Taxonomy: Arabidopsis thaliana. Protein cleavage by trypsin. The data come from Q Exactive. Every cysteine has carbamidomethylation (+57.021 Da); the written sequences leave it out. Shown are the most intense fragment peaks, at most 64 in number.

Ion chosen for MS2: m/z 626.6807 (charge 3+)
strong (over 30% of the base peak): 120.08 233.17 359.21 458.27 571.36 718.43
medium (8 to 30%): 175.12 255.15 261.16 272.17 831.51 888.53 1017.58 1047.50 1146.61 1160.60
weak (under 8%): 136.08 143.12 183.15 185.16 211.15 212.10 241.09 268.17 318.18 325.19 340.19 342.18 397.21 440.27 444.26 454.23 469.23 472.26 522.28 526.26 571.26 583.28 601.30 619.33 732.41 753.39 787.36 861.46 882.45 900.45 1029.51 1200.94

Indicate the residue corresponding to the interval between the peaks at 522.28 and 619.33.
With a residue mass of 97.05, proline (P) matches the gap of 97.05.

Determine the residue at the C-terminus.
Arginine (R)

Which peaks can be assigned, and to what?
175.12,y(1)
272.17,y(2)
359.21,y(3)
458.27,y(4)
571.36,y(5)
718.43,y(6)
831.51,y(7)
888.53,y(8)
1017.58,y(9)
1146.61,y(10)
261.16,b(2)
522.28,b(5)
619.33,b(6)
732.41,b(7)
861.46,b(8)
1047.50,b(10)
1160.60,b(11)
255.15,y(2)-NH3
342.18,y(3)-NH3
440.27,y(4)-H2O
1029.51,b(10)-H2O
233.17,a(2)
183.15,int(PL-CO)
211.15,int(PL)
212.10,int(GGP)
268.17,int(GPL)
318.18,int(GLF)
325.19,int(GGPL)
340.19,int(PLE)
526.26,int(PLEEG)
120.08,imm F

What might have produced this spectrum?
LFFGGPLEEGLFLVSPR, near certain

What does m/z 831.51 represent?
m/z 831.51: y(7), the last 7 residues (LFLVSPR), charge 1+.

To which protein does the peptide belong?
(thale cress) hypothetical protein (At3g29240, A0A384KBC8), residues 196 to 212.

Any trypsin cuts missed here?
None.